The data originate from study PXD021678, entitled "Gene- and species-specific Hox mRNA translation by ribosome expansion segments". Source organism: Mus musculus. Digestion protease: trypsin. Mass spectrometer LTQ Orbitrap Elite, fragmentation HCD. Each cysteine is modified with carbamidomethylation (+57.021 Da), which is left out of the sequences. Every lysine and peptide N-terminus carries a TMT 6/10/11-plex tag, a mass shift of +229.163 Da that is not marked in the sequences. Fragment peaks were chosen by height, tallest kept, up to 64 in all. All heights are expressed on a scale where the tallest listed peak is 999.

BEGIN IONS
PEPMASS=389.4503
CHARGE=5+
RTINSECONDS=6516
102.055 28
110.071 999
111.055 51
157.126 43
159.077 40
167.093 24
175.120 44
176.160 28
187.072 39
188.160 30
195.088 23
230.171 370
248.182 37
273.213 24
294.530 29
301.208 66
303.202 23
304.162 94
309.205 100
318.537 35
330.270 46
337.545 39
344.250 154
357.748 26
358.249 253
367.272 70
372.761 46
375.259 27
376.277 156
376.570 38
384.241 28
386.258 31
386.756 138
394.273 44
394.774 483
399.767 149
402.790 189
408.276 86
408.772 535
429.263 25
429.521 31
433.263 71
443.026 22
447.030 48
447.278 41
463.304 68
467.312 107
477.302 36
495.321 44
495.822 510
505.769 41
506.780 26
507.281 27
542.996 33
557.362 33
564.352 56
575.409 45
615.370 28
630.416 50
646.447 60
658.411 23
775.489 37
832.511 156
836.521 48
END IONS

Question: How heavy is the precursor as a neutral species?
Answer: The neutral mass is 1942.215 Da, from (m/z − 1.00728) × 5.

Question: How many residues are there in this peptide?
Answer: Residues: 10.

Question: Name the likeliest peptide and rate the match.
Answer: AGKTHGEAKK
Estimated probability: 0.99

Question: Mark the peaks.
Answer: 110.071 = immonium H | 408.772 = b4++ | 495.822 = y5++ | 230.171 = tag ion | 358.249 = b3++ | 402.790 = y3++ | 376.277 = y1+ | 399.767 = b4-H2O++ | 467.312 = y4++ | 367.272 = y2++ | 301.208 = b1+ | 564.352 = y6++ | 394.273 = y3-NH3++ | 159.077 = internal GE-CO | 187.072 = internal GE | 337.545 = b6+++ | 376.570 = y6+++ | 477.302 = b5++ | 318.537 = b5+++ | 102.055 = immonium E | 615.370 = internal GEAK | 273.213 = a1+ | 167.093 = internal HG-CO | 195.088 = internal HG

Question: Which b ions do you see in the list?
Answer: b1, b3, b4, b5 and b6.

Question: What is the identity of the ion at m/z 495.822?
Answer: The m/z 495.822 peak is y5++, meaning the last 5 residues (GEAKK), charge 2+.